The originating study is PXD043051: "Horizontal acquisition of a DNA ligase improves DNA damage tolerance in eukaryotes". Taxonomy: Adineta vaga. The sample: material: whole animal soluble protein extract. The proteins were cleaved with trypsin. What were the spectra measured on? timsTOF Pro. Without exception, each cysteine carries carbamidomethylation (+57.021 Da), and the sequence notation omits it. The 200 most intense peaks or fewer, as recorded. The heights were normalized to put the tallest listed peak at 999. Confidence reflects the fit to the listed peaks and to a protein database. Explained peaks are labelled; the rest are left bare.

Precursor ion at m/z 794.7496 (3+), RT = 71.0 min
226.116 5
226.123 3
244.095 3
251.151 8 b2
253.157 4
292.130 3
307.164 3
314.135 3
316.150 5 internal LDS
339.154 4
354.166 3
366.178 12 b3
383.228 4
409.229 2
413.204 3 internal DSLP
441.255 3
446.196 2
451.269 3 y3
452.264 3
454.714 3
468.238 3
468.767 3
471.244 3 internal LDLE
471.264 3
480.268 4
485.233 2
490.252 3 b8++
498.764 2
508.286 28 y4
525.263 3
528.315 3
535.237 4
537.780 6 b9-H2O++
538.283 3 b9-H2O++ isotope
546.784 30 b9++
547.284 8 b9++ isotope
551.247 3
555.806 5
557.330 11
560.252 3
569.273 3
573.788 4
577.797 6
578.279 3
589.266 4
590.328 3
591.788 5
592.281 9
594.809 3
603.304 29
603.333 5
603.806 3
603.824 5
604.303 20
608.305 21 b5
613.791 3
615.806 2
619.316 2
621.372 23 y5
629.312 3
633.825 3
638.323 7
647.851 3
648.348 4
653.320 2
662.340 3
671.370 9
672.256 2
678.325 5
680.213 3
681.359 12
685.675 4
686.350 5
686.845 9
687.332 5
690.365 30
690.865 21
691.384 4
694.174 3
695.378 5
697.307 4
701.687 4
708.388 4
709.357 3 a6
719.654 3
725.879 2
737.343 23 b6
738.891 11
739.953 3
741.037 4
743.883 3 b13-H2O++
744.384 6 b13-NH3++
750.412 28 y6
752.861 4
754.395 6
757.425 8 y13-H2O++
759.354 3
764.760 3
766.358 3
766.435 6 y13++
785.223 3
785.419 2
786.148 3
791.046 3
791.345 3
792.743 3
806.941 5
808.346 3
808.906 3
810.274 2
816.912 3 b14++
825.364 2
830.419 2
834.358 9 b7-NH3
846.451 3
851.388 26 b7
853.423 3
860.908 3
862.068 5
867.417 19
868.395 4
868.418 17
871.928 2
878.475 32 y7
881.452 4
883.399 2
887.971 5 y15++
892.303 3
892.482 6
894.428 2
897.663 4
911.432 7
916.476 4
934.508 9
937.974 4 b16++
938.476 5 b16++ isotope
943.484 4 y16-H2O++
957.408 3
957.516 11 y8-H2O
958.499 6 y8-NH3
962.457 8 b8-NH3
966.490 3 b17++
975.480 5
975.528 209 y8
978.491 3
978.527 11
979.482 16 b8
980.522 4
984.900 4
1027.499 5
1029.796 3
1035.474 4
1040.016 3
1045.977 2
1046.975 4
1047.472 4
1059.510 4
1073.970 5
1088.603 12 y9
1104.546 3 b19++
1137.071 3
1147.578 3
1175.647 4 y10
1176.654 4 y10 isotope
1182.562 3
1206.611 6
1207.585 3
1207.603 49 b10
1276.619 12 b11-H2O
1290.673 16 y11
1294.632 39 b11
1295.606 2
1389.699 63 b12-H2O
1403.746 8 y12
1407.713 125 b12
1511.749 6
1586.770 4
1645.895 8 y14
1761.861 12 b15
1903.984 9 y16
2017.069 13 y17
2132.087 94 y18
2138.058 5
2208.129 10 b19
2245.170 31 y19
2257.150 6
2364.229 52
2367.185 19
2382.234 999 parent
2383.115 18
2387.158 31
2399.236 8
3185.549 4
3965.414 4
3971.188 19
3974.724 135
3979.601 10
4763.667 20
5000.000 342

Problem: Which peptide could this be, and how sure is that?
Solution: HLDLEENKLDSLPQEIGYLR (secure, 99%)

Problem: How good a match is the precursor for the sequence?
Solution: +1.8 ppm, based on a calculated m/z of 794.7482.

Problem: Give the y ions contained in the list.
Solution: y3, y4, y5, y6, y7, y8, y9, y10, y11, y12, y13, y14, y15, y16, y17, y18 and y19.

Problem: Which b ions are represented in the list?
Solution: b2, b3, b5, b6, b7, b8, b9, b10, b11, b12, b14, b15, b16, b17 and b19.

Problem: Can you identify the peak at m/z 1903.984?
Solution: Peak at m/z 1903.984, assigned y16: the last 16 residues (EENKLDSLPQEIGYLR), charge 1+.